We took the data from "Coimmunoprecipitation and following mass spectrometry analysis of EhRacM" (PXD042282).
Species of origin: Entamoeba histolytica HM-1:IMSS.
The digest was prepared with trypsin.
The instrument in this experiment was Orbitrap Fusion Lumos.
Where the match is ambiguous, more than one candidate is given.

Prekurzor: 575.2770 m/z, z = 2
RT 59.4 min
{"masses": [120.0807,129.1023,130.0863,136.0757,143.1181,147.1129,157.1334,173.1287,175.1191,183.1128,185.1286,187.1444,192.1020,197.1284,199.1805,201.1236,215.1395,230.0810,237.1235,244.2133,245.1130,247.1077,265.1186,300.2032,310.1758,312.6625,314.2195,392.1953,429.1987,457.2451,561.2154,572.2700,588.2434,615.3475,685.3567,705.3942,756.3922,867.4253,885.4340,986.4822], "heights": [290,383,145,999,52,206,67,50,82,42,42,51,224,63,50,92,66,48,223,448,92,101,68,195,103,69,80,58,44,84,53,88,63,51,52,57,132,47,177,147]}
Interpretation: YTEALDFYK
Confidence: secure
Elemental formula: C55H76N10O17
Monoisotopic mass: 1148.5390 Da
Precursor mass error: +0.4 ppm
Explained intensity: 63%
Bond coverage: 8 of 8
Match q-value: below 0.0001
Protein match: TPR repeat protein (EHI_023300, C4LUP1)
Position in protein: 335-343
Precursor neutral mass: 1148.539 Da
Peak labels: y1 +K = 147.11 | y2 +Y = 310.18 | y3 +F = 457.25 | y4 +D = 572.27 | y5 +L = 685.36 | y6 +A = 756.39 | y7 +E = 885.43 | y8 +T = 986.48 | b2 +YT = 265.12 | y1-H2O = 129.10 | y1-NH3 = 130.09 | y7-H2O = 867.43 | b2-H2O = 247.11 | a2 = 237.12 | int(AL-CO) = 157.13 | int(AL) = 185.13 | int(EALD) = 429.20 | imm(F) = 120.08 | imm(Y) = 136.08